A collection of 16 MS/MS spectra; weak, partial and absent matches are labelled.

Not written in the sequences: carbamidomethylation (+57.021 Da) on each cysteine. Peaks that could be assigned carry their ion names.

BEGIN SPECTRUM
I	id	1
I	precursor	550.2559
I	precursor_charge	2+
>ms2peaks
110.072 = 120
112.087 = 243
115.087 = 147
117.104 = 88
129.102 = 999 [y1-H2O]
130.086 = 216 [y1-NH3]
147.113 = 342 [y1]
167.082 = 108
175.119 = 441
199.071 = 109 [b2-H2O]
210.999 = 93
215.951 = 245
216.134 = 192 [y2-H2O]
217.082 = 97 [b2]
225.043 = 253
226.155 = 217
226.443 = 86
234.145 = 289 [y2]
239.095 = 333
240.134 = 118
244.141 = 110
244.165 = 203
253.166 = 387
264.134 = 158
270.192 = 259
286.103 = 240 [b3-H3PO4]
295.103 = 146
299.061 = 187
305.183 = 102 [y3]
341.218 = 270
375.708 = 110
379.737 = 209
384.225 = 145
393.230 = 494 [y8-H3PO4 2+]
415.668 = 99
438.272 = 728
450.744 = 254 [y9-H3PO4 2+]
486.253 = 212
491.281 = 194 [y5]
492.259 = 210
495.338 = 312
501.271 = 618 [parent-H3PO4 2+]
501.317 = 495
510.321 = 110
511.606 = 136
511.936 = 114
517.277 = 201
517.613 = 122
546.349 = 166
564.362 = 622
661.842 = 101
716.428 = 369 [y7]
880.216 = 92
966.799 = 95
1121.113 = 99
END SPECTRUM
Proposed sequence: TDS[+79.9663]PKSVASK [0.99]

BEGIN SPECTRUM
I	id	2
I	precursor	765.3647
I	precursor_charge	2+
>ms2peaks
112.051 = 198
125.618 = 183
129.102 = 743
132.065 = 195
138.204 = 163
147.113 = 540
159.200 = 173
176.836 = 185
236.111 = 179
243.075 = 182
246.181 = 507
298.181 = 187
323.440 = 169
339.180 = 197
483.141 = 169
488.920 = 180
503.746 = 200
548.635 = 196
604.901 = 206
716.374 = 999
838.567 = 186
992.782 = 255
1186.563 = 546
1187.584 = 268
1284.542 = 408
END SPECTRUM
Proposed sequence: not identified

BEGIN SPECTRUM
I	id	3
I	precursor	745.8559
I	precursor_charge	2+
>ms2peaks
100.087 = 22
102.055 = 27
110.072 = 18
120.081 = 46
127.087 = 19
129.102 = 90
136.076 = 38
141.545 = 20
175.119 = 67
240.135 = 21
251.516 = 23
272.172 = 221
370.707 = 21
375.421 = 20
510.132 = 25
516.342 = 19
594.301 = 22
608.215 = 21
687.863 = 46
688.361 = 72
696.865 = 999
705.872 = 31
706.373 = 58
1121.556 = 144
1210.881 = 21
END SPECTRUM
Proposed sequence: unknown

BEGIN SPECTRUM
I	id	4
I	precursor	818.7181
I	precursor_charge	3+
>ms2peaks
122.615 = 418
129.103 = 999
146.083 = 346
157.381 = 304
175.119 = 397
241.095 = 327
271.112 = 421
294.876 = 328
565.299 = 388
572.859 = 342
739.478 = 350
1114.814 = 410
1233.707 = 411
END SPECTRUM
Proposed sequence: unassigned

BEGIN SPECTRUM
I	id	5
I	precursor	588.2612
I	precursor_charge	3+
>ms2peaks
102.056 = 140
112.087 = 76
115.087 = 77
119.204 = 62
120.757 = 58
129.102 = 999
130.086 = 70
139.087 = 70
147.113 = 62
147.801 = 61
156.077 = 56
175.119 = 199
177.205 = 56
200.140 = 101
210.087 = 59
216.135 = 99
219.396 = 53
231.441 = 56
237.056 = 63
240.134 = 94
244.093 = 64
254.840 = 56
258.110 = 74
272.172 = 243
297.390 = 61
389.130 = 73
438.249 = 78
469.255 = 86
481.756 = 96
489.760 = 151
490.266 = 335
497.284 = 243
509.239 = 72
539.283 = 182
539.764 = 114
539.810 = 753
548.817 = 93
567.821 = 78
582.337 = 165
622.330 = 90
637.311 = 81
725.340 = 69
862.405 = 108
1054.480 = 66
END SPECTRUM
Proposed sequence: not identified

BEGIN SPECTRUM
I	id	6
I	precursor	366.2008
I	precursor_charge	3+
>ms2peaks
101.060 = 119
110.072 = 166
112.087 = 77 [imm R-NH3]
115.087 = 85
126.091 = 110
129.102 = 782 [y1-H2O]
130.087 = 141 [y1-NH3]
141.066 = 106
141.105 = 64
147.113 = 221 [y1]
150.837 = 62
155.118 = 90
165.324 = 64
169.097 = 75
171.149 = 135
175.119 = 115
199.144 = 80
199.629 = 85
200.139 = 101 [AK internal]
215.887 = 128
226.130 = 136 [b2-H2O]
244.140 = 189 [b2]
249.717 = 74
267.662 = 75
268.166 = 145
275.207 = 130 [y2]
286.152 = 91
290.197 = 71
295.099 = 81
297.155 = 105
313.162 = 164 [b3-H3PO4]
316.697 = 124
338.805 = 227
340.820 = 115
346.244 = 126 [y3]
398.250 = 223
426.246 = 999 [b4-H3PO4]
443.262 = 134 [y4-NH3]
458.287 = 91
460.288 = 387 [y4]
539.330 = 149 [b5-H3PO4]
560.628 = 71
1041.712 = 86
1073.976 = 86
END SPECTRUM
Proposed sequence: RSS[+79.9663]LLNAKK [0.85]; alternatively RS[+79.9663]SLLNAKK [0.15]
The site of the modification is ambiguous.

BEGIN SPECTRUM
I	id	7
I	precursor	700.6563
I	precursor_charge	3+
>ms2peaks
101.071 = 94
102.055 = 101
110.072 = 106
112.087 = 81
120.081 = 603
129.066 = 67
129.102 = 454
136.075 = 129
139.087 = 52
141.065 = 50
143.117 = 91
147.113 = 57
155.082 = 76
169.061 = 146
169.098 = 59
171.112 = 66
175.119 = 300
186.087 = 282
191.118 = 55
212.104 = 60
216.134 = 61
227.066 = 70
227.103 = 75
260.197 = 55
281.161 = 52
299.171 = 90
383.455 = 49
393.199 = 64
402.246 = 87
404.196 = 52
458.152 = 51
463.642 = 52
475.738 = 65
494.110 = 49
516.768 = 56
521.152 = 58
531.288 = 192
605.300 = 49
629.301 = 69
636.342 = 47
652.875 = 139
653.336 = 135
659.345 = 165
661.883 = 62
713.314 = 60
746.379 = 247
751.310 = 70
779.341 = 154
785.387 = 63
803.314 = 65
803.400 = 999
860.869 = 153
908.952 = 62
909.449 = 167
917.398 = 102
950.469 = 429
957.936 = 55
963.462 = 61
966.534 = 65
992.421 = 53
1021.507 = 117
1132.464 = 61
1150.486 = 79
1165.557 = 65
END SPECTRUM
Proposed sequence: none found

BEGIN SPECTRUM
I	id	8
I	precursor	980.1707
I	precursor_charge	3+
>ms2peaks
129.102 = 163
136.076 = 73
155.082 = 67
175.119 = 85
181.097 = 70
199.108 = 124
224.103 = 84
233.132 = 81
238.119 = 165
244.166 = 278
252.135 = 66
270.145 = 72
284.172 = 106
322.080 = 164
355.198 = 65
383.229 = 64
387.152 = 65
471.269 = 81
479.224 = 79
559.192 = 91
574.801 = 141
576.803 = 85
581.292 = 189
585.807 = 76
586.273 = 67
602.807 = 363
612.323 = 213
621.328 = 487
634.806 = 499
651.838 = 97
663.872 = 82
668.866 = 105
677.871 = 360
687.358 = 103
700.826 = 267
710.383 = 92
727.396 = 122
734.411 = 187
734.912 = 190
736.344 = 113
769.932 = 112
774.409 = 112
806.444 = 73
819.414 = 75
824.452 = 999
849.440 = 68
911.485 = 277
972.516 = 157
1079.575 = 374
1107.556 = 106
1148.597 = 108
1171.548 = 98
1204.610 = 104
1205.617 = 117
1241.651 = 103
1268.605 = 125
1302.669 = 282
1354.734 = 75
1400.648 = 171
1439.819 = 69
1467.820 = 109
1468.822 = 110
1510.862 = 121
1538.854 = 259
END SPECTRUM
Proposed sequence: no reliable match

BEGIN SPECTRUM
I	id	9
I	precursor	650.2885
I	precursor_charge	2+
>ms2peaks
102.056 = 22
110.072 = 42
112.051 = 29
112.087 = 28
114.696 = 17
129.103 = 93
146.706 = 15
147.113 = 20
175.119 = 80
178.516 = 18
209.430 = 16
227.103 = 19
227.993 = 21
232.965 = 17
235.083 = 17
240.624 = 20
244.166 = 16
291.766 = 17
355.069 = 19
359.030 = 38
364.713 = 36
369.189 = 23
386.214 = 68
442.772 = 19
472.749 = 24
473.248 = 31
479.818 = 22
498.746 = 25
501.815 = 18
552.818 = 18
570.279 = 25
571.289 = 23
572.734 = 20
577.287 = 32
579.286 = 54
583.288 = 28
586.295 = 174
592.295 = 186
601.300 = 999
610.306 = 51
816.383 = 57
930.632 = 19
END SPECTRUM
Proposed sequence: no confident match

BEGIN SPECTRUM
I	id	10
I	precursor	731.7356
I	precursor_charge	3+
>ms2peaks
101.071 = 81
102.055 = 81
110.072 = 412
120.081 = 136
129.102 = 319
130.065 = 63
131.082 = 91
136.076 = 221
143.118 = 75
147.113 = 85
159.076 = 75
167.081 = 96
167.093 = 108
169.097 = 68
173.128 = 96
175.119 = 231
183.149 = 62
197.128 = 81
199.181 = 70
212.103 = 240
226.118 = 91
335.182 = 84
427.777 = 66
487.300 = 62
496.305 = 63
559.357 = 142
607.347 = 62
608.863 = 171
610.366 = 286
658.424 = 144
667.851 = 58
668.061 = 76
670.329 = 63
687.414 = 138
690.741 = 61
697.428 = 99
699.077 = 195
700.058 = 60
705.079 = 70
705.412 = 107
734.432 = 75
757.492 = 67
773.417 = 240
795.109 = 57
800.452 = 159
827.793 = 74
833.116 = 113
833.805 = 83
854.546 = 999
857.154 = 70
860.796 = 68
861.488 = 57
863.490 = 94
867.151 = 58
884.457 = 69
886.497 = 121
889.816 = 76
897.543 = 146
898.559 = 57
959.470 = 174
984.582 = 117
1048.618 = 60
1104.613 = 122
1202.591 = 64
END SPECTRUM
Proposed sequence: none found

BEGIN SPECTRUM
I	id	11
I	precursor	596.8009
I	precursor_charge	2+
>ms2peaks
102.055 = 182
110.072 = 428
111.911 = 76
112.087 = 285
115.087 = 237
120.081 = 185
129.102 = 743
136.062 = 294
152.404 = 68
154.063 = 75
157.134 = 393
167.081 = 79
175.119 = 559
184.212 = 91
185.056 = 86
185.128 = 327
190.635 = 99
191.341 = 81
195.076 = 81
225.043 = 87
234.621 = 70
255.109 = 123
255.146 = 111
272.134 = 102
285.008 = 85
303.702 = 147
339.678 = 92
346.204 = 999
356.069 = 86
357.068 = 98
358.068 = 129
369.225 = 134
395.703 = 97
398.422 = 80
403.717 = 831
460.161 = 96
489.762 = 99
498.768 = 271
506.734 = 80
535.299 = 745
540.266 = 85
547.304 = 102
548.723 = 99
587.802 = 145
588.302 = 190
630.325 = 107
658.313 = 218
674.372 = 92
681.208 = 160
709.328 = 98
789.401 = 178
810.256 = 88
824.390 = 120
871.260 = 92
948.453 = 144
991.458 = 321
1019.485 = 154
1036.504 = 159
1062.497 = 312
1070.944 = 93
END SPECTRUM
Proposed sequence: no peptide assigned

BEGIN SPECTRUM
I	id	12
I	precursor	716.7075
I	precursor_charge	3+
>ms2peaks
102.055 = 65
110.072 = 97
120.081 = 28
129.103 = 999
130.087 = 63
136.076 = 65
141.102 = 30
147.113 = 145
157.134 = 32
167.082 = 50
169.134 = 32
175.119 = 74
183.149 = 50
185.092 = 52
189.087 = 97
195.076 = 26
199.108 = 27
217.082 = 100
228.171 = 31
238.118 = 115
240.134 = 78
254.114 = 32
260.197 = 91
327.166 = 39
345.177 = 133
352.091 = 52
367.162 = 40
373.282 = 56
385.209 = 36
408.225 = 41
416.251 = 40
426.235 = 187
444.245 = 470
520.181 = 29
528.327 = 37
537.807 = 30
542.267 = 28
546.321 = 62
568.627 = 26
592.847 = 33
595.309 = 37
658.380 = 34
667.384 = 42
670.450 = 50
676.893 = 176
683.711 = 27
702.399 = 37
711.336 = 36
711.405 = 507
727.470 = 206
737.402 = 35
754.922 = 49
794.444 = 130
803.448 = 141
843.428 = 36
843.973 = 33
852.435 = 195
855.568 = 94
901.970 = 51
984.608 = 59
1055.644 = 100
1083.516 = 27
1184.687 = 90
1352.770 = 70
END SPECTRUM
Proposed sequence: not identified

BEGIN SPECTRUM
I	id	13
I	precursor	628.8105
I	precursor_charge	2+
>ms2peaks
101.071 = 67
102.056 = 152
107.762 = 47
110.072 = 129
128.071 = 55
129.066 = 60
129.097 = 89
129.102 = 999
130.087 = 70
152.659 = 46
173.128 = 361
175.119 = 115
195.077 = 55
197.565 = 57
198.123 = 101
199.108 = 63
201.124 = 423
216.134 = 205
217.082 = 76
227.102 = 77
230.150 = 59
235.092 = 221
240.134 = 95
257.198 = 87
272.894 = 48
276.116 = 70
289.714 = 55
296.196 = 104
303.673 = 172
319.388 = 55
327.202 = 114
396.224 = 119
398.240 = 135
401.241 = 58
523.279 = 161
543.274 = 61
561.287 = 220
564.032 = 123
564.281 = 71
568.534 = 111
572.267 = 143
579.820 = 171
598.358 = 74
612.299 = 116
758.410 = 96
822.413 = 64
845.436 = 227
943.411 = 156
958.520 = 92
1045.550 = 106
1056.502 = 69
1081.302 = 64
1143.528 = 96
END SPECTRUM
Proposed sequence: unidentified

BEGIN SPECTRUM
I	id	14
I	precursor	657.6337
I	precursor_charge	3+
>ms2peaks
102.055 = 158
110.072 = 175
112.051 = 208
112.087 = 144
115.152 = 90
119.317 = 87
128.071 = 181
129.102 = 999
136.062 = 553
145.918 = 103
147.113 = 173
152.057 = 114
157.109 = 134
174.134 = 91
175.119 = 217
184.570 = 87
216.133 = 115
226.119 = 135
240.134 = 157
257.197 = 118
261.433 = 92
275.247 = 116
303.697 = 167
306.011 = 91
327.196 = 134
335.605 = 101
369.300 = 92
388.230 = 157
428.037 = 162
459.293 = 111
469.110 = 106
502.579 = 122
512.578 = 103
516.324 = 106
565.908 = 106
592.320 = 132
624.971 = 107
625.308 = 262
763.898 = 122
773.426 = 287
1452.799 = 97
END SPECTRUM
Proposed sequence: no peptide assigned

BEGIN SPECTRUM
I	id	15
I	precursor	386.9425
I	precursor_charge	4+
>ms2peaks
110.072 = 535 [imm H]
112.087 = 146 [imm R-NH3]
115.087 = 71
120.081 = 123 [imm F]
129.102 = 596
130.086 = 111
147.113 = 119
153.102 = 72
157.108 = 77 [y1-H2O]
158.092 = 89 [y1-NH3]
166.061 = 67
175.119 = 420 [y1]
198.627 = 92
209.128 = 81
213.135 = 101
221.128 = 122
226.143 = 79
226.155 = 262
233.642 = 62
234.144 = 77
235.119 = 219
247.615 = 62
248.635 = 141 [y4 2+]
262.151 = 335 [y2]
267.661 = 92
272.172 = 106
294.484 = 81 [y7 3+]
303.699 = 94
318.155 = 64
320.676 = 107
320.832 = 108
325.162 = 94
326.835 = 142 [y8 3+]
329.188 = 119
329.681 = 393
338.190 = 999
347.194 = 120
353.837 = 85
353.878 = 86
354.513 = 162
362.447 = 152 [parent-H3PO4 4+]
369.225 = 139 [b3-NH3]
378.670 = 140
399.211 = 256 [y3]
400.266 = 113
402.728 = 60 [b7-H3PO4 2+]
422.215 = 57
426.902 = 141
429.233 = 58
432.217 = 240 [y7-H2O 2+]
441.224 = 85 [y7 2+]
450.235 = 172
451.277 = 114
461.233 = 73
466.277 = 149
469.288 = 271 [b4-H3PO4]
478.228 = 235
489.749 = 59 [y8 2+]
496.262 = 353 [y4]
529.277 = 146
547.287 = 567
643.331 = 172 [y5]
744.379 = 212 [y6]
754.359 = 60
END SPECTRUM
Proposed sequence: RTKT[+79.9663]PHTFPHSR [0.80]; alternatively RT[+79.9663]KTPHTFPHSR [0.20]
The site of the modification is ambiguous.

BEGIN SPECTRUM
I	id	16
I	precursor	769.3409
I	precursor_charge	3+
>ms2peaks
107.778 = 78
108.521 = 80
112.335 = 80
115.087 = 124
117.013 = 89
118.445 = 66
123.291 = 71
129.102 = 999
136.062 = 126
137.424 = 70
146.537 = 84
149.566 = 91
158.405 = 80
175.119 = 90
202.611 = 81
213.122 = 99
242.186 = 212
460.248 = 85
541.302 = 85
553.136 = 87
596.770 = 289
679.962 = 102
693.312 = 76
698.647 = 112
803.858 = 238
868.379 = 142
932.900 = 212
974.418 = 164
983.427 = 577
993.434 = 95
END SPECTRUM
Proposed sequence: no confident match

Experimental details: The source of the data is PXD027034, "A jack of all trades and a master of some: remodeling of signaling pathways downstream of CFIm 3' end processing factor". The sample under study is from Homo sapiens. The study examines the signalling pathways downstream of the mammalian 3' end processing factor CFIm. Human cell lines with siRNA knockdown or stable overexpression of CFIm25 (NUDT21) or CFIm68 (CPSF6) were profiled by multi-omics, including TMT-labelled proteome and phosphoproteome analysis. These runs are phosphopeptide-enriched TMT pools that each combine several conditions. The measurements were made on Q Exactive HF.